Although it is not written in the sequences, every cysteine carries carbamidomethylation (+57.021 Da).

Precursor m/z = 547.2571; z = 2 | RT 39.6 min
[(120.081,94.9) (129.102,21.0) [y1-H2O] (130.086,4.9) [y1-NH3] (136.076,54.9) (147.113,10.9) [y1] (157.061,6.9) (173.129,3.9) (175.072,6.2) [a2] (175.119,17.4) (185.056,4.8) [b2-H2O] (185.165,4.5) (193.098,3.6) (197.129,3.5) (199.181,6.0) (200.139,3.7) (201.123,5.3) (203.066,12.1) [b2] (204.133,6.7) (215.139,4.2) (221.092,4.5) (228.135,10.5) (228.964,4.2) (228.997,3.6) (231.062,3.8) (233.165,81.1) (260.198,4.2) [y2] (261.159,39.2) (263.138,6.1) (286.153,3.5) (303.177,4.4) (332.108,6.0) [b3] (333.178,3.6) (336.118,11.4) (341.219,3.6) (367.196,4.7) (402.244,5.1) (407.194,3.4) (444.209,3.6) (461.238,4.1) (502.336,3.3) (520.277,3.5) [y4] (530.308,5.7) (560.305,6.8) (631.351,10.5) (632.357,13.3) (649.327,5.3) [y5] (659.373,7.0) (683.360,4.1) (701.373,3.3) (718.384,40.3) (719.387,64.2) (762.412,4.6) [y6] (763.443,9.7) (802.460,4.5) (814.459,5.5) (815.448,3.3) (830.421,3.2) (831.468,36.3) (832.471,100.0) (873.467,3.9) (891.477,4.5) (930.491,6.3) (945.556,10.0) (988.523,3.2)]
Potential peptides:
1. SDEIEMELK	strong, 90%
Mods: none
Chemical formula: C45H76N10O19S
Theoretical neutral mass: 1092.5009 Da
Matched intensity: 10%
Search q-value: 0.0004
Order taken from the database: S1-D2, M6-E7
Looks chimeric with: FLLSTQVQR, 2+, precursor 546.31. Ions: y1 175.119, b2 261.159, y2 303.177, y3 402.244, y4 530.308, y5 631.351, y6 718.384, y7 831.468

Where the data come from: Digestion protease: trypsin. Measured on Orbitrap Exploris 480 (HCD).